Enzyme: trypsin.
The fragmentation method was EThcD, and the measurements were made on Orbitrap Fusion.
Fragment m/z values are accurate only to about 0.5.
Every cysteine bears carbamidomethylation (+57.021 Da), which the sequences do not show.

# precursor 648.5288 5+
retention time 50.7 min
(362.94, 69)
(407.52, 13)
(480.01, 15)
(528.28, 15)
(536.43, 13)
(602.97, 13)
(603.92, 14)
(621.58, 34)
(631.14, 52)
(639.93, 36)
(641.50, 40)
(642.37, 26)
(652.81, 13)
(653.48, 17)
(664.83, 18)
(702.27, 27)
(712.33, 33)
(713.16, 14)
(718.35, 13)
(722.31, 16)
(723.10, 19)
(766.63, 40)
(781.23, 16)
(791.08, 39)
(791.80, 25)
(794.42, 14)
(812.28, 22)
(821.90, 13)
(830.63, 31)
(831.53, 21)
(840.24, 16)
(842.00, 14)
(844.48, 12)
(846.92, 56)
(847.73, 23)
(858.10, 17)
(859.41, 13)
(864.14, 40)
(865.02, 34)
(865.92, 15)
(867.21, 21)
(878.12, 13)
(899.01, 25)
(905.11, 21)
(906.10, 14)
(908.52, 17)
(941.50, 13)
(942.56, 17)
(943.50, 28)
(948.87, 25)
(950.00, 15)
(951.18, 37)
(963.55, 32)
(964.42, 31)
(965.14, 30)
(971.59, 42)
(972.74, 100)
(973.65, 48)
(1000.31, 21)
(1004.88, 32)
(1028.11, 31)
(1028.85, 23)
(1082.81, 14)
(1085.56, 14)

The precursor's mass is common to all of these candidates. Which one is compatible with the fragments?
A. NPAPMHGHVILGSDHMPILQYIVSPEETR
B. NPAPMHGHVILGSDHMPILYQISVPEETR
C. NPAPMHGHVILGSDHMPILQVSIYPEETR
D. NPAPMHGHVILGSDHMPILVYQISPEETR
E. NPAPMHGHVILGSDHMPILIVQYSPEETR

Candidate D: NPAPMHGHVILGSDHMPILVYQISPEETR.

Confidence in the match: 99%
Labelled peaks: 528.28 c5, 631.14 y5, 702.27 z6, 718.35 y6, 722.31 c7, 791.08 c15++, 830.63 z14++, 859.41 c8, 899.01 z15++, 905.11 c17++, 941.50 b9, 943.50 z8